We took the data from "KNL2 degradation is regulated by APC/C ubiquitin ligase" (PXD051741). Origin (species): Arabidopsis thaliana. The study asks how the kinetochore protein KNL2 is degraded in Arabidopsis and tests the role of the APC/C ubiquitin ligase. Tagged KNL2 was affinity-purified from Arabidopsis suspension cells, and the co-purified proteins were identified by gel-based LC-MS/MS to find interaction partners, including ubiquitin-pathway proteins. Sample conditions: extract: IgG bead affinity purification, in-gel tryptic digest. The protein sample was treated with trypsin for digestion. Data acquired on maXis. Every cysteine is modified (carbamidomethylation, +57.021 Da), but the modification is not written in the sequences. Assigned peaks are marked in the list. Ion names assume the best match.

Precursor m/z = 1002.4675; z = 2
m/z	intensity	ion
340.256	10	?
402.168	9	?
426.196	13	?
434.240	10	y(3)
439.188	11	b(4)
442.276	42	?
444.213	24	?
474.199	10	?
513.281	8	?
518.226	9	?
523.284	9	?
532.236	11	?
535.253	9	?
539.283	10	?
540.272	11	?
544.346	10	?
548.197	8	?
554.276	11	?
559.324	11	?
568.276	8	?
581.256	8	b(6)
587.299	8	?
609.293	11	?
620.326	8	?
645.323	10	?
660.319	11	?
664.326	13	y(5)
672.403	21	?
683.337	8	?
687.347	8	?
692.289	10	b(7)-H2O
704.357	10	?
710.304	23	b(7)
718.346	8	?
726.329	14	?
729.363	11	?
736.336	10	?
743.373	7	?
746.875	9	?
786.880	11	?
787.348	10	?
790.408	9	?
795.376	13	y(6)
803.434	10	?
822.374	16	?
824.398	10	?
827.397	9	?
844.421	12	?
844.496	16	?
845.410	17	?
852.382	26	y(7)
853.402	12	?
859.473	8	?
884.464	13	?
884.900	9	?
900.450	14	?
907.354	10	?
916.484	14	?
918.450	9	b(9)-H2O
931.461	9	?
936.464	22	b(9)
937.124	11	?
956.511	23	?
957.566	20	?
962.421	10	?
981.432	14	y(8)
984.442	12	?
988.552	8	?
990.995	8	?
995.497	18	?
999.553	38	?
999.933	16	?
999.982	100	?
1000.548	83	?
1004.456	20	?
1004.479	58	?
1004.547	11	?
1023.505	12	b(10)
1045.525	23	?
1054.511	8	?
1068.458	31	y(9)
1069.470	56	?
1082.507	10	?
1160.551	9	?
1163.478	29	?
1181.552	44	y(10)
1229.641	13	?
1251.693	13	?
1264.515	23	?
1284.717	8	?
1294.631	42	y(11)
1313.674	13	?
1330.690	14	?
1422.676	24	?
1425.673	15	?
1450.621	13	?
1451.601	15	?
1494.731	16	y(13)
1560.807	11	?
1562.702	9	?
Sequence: YSSTAAELLSEGMETTWK
Confidence: 0.99
Formula: C87H134N20O32S
Calculated mass: 2002.9194 Da
Error: +0.5 ppm
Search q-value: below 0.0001
Order not fixed by the main ion series: Y1-T4, E14-T15, T16-K18